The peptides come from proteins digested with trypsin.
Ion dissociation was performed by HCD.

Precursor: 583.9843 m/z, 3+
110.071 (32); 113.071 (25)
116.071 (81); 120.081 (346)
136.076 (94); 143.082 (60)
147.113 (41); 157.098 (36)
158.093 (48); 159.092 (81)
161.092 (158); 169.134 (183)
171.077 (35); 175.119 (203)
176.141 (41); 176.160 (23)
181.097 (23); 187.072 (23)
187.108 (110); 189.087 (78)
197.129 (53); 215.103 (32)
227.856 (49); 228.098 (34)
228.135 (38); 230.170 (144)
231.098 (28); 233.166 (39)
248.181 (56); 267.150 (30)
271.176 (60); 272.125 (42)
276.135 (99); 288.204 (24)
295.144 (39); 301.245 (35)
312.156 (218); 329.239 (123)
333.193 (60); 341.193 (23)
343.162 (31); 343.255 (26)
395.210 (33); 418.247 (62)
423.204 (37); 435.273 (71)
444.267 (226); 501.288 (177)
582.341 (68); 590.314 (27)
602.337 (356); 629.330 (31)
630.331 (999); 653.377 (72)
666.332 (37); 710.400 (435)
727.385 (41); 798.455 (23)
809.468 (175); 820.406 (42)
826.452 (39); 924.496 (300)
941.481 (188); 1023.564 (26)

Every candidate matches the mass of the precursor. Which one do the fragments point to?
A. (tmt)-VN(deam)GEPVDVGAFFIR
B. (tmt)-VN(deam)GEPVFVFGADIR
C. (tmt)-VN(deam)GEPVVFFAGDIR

Answer: A
Looking at matched b and y ions, we get 16 for A, 10 for B and 10 for C.

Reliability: 99%
Ion assignments:
| m/z | ion |
|---|---|
| 120.08 | imm. F |
| 157.10 | VG internal |
| 158.09 | y(1)-NH3 |
| 169.13 | PV-CO internal |
| 175.12 | y(1) |
| 187.07 | GE internal |
| 187.11 | VD-CO internal |
| 197.13 | PV internal |
| 215.10 | VD internal |
| 228.14 | VGA internal |
| 230.17 | tag ion |
| 267.15 | FF-CO internal |
| 271.18 | y(2)-NH3 |
| 272.13 | DVG internal |
| 276.14 | GAF internal |
| 288.20 | y(2) |
| 295.14 | FF internal |
| 301.25 | a(1) |
| 312.16 | PVD internal |
| 329.24 | b(1) |
| 343.16 | DVGA internal |
| 418.25 | y(3)-NH3 |
| 423.20 | GAFF internal |
| 435.27 | y(3) |
| 444.27 | b(2) |
| 501.29 | b(3) |
| 582.34 | y(4) |
| 602.34 | a(4) |
| 630.33 | b(4) |
| 653.38 | y(5) |
| 710.40 | y(6) |
| 727.39 | b(5) |
| 798.46 | a(6) |
| 809.47 | y(7) |
| 826.45 | b(6) |
| 924.50 | y(8) |
| 941.48 | b(7) |
| 1023.56 | y(9) |